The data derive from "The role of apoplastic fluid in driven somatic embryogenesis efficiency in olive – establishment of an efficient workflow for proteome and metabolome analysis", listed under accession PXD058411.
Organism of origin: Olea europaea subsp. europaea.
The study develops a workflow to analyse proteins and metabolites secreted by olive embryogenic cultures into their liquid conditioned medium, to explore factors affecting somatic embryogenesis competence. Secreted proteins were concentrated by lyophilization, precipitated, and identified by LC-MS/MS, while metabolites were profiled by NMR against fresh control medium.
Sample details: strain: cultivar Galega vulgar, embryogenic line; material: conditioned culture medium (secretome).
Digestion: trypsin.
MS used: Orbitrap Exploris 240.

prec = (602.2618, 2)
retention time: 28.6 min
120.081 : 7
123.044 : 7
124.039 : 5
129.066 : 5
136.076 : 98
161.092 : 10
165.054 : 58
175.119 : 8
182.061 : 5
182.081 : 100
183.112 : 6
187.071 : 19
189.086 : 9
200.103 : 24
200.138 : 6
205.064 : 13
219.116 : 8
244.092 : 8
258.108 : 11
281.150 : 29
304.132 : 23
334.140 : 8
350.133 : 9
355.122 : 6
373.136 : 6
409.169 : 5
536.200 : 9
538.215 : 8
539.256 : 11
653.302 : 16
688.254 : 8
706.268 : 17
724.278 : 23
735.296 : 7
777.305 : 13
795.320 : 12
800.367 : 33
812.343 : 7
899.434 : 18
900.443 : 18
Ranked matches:
* TSYGEGEAQVY [99%]
Formula: C52H74N12O21; Matched intensity: 59%; Cleavages seen: 7 of 10; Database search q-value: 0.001; Protein: Gnk2-homologous domain-containing protein (OLEA9_A061082, A0A8S0PDB5); Residues: 62-72; Taxon: Olea europaea; Measured neutral mass: 1202.509 Da; Residues whose order the peaks leave open: T1-S2, Y3-G4, G6-E7
Annotated peaks:
120.081 : 7 <?>
123.044 : 7 <?>
124.039 : 5 <?>
129.066 : 5 <?>
136.076 : 98 <Imm-Y>
161.092 : 10 <a2>
165.054 : 58 <?>
175.119 : 8 <?>
182.061 : 5 <?>
182.081 : 100 <y1>
183.112 : 6 <?>
187.071 : 19 <internal GE>
189.086 : 9 <b2>
200.103 : 24 <internal AQ>
200.138 : 6 <?>
205.064 : 13 <?>
219.116 : 8 <?>
244.092 : 8 <internal GEG>
258.108 : 11 <internal GEA>
281.150 : 29 <y2>
304.132 : 23 <?>
334.140 : 8 <b3-H2O>
350.133 : 9 <internal YGE>
355.122 : 6 <?>
373.136 : 6 <internal GEGE>
409.169 : 5 <b4>
536.200 : 9 <?>
538.215 : 8 <b5>
539.256 : 11 <?>
653.302 : 16 <?>
688.254 : 8 <?>
706.268 : 17 <b7-H2O>
724.278 : 23 <b7>
735.296 : 7 <?>
777.305 : 13 <b8-H2O>
795.320 : 12 <b8>
800.367 : 33 <?>
812.343 : 7 <?>
899.434 : 18 <?>
900.443 : 18 <?>